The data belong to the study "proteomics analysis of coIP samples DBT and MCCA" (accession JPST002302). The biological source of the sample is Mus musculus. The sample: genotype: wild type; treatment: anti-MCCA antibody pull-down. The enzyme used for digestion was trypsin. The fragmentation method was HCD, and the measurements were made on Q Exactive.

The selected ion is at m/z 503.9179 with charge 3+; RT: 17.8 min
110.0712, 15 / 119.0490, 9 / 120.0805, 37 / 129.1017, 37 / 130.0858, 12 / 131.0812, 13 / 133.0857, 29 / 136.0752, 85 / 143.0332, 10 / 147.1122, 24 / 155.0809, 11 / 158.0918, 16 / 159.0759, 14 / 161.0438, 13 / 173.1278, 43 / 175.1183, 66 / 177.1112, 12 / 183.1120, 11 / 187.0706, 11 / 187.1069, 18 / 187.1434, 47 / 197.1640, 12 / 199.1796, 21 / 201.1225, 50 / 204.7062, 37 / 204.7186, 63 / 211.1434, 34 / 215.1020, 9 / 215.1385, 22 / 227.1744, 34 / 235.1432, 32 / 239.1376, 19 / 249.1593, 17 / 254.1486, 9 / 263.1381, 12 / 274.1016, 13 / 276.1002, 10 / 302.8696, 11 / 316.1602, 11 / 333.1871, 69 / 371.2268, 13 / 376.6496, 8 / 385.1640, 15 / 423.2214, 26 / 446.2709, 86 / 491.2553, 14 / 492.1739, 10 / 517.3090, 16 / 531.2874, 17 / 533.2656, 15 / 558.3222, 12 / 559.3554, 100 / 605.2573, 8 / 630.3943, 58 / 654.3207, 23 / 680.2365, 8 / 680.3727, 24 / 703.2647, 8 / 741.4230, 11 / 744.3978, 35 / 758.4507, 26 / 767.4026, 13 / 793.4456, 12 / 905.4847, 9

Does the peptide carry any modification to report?
Yes. Present: oxidation on M6 and oxidation on M7.

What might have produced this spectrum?
ISADAM(+15.99)M(+15.99)QALLGTR (very strong)

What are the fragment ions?
158.0918 [y1-NH3], 173.1278 [a2], 175.1183 [y1], 183.1120 [b2-H2O], 201.1225 [b2], 254.1486 [b3-H2O], 274.1016 [SAD internal], 316.1602 [y3-NH3], 333.1871 [y3], 446.2709 [y4], 559.3554 [y5], 605.2573 [b6], 630.3943 [y6], 741.4230 [y7-NH3], 758.4507 [y7], 905.4847 [y8]